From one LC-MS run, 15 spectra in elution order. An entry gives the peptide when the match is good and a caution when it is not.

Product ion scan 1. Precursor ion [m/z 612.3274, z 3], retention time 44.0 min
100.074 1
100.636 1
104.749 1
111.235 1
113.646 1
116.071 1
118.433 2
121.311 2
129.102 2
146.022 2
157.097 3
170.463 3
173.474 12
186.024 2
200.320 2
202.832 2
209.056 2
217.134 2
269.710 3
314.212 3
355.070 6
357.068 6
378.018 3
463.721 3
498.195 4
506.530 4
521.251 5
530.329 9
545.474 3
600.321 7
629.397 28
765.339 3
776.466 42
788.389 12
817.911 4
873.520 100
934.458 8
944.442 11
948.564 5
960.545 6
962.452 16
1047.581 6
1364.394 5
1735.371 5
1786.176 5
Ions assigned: y4 = 530.33; y5 +V = 629.40; y6 +F = 776.47; y7 +P = 873.52; y8 +S = 960.55; y9 +S = 1047.58; b7 = 788.39; b9 +SS = 962.45; b9-18 = 944.44; b10-18^2+ = 521.25; a9 = 934.46
Peptide candidates:
1) SSRKEAESSPFVERLL | 90%

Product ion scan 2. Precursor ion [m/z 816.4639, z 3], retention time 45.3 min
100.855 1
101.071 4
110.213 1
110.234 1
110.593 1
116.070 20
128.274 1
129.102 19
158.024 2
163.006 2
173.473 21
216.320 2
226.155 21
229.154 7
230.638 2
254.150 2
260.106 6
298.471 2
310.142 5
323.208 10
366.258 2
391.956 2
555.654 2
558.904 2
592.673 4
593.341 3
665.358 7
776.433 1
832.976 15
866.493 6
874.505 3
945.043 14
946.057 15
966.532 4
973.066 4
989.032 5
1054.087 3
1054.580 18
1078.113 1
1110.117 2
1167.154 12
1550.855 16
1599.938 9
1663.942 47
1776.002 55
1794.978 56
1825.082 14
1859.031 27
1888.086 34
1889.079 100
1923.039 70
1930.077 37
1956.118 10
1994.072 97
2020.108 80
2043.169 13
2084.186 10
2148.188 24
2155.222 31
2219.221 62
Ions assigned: y1 +P = 116.07; y2 +L = 229.15; b2 +PK = 226.16; b3 +P = 323.21; b16 = 1776.00; b17 +L = 1889.08; b17^2+ = 945.04; b18 +M = 2020.11; b19 +Q = 2148.19; b20 +A = 2219.22; b20^2+ = 1110.12; y9-17 = 966.53; y19-18^2+ = 1054.09; y21-17^2+ = 1167.15; b17-64 = 1825.08; b18-64 = 1956.12; b19-64 = 2084.19; b20-64 = 2155.22; MQ internal = 260.11; immonium Q = 101.07
Peptide candidates:
1) PKPPKPVSKM[Oxidation]RMATPLLMQALP | 45%
2) PKPPKPVSKMRM[Oxidation]ATPLLMQALP | 45%
The fragments leave the site open.

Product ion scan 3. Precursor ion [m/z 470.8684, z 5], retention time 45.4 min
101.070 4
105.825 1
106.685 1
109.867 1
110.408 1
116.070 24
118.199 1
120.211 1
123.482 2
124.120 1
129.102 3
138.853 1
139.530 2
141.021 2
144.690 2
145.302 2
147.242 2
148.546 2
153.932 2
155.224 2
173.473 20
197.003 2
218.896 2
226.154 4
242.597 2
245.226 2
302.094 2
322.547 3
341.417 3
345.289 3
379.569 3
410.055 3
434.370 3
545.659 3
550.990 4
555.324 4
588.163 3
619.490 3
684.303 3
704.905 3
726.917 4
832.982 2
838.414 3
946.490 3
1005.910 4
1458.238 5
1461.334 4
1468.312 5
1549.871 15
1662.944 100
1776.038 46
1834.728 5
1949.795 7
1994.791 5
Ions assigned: y1 +P = 116.07; b2 +KP = 226.15; b13^2+ = 726.92; b14 +P = 1549.87; b15 +L = 1662.94; b16 +L = 1776.04; immonium Q = 101.07
Peptide candidates:
1) KPPKPVSKMRMATPLLM[Oxidation]QALP | 70%
2) KPPKPVSKMRM[Oxidation]ATPLLMQALP | 10%
3) KPPKPVSKM[Oxidation]RMATPLLMQALP | 10%
The fragments leave the site open.

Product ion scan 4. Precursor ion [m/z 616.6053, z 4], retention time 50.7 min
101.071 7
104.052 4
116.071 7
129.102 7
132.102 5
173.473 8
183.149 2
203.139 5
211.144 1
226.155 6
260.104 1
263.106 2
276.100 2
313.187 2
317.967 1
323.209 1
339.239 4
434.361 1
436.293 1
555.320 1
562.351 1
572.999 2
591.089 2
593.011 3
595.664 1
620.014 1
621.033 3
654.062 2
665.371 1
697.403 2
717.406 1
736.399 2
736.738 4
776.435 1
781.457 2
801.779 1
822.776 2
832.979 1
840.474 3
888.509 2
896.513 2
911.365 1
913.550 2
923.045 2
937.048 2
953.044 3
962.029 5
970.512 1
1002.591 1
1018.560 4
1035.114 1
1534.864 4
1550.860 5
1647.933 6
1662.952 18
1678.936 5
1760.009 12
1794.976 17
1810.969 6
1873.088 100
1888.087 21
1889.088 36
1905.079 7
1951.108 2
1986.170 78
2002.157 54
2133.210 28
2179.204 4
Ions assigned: y1 +L = 132.10; y2 +A = 203.14; b2 +LP = 211.14; b3 +K = 339.24; b4 +P = 436.29; b14^2+ = 781.46; b15 +T = 1662.95; b16 +P = 1760.01; b17 +L = 1873.09; b17^2+ = 937.05; b18 +L = 1986.17; b19 +M[Oxidation] = 2133.21; y3-18 = 313.19; a2 = 183.15; PK internal = 226.16; M[Oxidation]Q internal = 276.10; PKP internal = 323.21; immonium Q = 101.07; immonium M = 104.05
Peptide candidates:
1) LPKPPKPVSKMRMATPLLM[Oxidation]QAL | 95%

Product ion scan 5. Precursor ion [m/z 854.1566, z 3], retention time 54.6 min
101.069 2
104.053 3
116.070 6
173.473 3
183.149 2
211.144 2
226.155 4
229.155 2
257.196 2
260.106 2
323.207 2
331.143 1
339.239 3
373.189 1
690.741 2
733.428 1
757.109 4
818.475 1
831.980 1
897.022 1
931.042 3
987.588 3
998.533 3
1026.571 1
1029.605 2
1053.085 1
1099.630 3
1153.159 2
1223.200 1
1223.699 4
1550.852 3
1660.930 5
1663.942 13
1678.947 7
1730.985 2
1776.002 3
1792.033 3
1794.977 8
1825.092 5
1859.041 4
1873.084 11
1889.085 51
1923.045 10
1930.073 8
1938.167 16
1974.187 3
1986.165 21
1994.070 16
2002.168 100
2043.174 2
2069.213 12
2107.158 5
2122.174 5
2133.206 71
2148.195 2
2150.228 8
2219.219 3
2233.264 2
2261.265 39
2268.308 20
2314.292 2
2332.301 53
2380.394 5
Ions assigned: y1 +P = 116.07; y2 +L = 229.16; b2 +LP = 211.14; b3 +K = 339.24; b15 = 1678.95; b16 +P = 1776.00; b17 +L = 1889.09; b18 +L = 2002.17; b19 +M = 2133.21; b20 +Q = 2261.27; b21 +A = 2332.30; b22^2+ +L = 1223.20; y19-18 = 2107.16; b15-18 = 1660.93; b17-64 = 1825.09; b18-64 = 1938.17; b19-64 = 2069.21; b21-64 = 2268.31; b21-18 = 2314.29; a2 = 183.15; a20 = 2233.26; PK internal = 226.16; MQ internal = 260.11; PKP internal = 323.21; MQA internal = 331.14; LMQ internal = 373.19; immonium M = 104.05
Peptide candidates:
1) LPKPPKPVSKMRM[Oxidation]ATPLLMQALP | 45%
2) LPKPPKPVSKM[Oxidation]RMATPLLMQALP | 35%
3) LPKPPKPVSKMRMATPLLM[Oxidation]QALP | 10%
The fragments leave the site open.

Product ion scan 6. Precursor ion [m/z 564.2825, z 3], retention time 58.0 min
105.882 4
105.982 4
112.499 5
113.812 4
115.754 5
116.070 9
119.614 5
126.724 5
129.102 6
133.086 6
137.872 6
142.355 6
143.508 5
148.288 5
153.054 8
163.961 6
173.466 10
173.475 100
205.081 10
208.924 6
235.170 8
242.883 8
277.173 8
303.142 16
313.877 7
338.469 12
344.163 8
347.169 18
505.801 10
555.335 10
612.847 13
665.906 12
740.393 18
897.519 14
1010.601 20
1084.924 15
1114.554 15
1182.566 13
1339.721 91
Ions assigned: y2 +AD = 205.08; b8 = 897.52; b9 +L = 1010.60; b9^2+ = 505.80; b10^2+ +V = 555.34; b11^2+ +D = 612.85; b12 +D = 1339.72
Peptide candidates:
1) DVKDRVAILVDDM[Oxidation]AD | 90%

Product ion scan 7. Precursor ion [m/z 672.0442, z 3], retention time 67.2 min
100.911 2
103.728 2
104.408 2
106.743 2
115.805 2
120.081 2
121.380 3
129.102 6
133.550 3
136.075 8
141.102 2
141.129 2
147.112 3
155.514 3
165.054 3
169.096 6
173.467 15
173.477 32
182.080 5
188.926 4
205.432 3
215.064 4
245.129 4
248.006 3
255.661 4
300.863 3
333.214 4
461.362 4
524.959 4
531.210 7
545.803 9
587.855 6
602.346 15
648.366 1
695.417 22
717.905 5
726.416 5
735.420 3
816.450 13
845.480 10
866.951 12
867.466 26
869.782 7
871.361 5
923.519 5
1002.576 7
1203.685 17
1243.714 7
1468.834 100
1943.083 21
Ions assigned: y1 +K = 147.11; y3 +SV = 333.21; y9 = 1002.58; y12 +GLA = 1243.71; y14 +PQ = 1468.83; y15^2+ +Y = 816.45; y17^2+ +IT = 923.52; y18 +P = 1943.08; y18^3+ = 648.37; b2 +AP = 169.10; y1-18 = 129.10; y14-17^2+ = 726.42; a2 = 141.10; immonium Y = 136.08
Peptide candidates:
1) APITYPQGLALAKEIDSVK | 90%

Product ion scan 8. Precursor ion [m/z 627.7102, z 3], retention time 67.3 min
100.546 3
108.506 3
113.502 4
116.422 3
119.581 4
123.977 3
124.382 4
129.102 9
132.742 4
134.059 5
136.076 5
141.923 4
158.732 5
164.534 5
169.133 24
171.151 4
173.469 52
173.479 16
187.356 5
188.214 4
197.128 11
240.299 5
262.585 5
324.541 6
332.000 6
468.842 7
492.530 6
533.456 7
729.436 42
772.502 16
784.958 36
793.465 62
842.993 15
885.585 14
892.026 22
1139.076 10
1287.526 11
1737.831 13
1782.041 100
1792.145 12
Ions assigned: y6 = 772.50; y7 +I = 885.59; y13^2+ = 729.44; y14^2+ +Q = 793.47; y15^2+ +V = 842.99; y16 +P = 1782.04; b2 +VP = 197.13; y14-17^2+ = 784.96; a2 = 169.13
Peptide candidates:
1) VPVQDLGSTVIKEVLKR | 90%

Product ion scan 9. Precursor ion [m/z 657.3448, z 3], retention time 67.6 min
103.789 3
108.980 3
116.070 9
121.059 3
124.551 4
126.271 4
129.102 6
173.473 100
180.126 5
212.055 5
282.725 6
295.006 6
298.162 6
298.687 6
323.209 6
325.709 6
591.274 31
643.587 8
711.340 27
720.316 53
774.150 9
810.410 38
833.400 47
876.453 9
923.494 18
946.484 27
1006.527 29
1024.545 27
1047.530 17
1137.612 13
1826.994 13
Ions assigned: y5 = 591.27; y6 +E = 720.32; y7 +L = 833.40; y8 +L = 946.48; y9 +T = 1047.53; b7 = 711.34; b8 +V = 810.41; b9 +L = 923.49; b10 +T = 1024.55; b10-18 = 1006.53
Peptide candidates:
1) GPVREGDVLTLLESEREA | 90%

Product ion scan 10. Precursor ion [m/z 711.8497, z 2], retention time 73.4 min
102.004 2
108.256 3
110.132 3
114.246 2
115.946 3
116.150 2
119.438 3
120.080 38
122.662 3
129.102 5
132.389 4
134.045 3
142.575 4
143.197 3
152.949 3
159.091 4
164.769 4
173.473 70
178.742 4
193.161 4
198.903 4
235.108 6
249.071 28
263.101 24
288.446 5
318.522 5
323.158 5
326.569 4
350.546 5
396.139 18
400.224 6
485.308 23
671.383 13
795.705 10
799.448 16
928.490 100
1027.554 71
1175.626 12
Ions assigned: y1 +D = 134.05; y2 +D = 249.07; y3 +F = 396.14; b5 = 485.31; b6 +W = 671.38; b7 +Q = 799.45; b7^2+ = 400.22; b8 +E = 928.49; b9 +V = 1027.55; FD-28 internal = 235.11; FD internal = 263.10; immonium F = 120.08; immonium W = 159.09
Peptide candidates:
1) KGSIVWQEVFDD | 99%

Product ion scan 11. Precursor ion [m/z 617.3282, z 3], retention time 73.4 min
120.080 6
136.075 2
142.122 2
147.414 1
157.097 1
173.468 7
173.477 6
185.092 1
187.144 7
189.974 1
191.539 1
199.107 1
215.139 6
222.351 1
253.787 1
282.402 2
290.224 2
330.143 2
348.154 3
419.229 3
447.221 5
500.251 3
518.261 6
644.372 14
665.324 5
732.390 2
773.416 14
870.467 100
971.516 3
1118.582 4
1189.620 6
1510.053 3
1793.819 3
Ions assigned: y6 = 644.37; y7 +E = 773.42; y8 +P = 870.47; y9 +T = 971.52; y10 +F = 1118.58; y11 +A = 1189.62; b2 +IT = 215.14; b7 = 732.39; a2 = 187.14; PS-28 internal = 157.10; PS internal = 185.09; TP internal = 199.11; PSY-18 internal = 330.14; PSY internal = 348.15; VAFT internal = 419.23; PSYV internal = 447.22; PSYVA internal = 518.26; PSYVAF internal = 665.32; immonium F = 120.08; immonium Y = 136.08
Peptide candidates:
1) ITPSYVAFTPEGERLIG | 90%

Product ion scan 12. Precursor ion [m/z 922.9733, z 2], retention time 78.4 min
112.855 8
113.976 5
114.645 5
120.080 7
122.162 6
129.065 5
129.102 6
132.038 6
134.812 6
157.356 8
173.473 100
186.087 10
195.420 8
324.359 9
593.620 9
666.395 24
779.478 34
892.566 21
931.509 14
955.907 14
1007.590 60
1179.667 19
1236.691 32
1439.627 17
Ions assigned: b6 = 666.40; b7 +I = 779.48; b8 +L = 892.57; b9 +D = 1007.59; b11 +TA = 1179.67; b12 +G = 1236.69; AG internal = 129.07; GQ internal = 186.09; immonium F = 120.08
Peptide candidates:
1) IPARLDILDTAGQEEFG | 90%

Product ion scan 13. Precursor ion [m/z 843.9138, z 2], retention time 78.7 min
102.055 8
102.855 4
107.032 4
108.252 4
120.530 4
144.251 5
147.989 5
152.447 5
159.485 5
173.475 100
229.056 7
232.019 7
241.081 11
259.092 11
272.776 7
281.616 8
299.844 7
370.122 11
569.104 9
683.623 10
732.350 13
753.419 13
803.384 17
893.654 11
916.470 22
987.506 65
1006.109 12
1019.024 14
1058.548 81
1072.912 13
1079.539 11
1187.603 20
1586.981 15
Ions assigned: y6 = 732.35; y7 +A = 803.38; y8 +L = 916.47; y9 +A = 987.51; y10 +A = 1058.55; b2 +EE = 259.09; b2-18 = 241.08; b3-18 = 370.12; a1 = 102.06
Peptide candidates:
1) EEELQAALARVEEEA | 90%

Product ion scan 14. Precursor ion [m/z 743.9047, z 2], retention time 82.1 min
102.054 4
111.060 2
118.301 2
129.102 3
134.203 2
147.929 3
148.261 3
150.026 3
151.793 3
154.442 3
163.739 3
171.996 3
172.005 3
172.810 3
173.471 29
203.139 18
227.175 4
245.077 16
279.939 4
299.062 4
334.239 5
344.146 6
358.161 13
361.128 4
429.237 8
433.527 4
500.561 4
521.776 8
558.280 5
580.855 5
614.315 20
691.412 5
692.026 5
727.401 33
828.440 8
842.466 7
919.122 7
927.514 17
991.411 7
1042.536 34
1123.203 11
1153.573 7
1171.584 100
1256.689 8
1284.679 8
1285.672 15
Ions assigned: y2 +LA = 203.14; b6 = 614.32; b7 +L = 727.40; b8 +T = 828.44; b9 +V = 927.51; b10 +D = 1042.54; b10^2+ = 521.78; b11 +E = 1171.58; b12 +L = 1284.68; b11-18 = 1153.57; IL internal = 227.18; ED internal = 245.08; VDE internal = 344.15; DEL internal = 358.16; LTVD internal = 429.24; immonium E = 102.05
Peptide candidates:
1) AEDKGILTVDELLA | 99%

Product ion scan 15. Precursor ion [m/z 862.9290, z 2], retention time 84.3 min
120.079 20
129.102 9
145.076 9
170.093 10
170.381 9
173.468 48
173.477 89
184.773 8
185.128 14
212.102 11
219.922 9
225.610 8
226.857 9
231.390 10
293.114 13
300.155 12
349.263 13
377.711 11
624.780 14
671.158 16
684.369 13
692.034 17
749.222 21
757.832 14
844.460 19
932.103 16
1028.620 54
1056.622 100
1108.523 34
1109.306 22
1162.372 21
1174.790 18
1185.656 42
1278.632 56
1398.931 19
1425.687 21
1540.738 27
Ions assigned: y9 = 1108.52; y11 +GL = 1278.63; y12 +F = 1425.69; y13 +D = 1540.74; b2 +IA = 185.13; b3 +D = 300.16; b8 = 844.46; b10 +VI = 1056.62; b11 +E = 1185.66; y2-18 = 293.11; a10 = 1028.62; immonium F = 120.08
Peptide candidates:
1) IADFGLARVIEDNEY | 99%

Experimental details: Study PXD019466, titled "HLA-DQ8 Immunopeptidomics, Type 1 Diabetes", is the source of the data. In terms of species, the sample is from Homo sapiens. Peptides presented by HLA-DQ8 were immunopurified from one EBV-transformed B lymphoblastoid cell line to identify linear, spliced and modified peptides. The design is a single sample split into HPLC fractions, with no comparison between conditions. The sample: material: B lymphoblastoid cells (EBV-transformed), HLA-DQ8 immunopurified peptides; extract: anti-HLA-DQ immunoaffinity, acid elution. No protease step here; the peptides were measured undigested. Measurements were performed with Orbitrap Fusion as the instrument.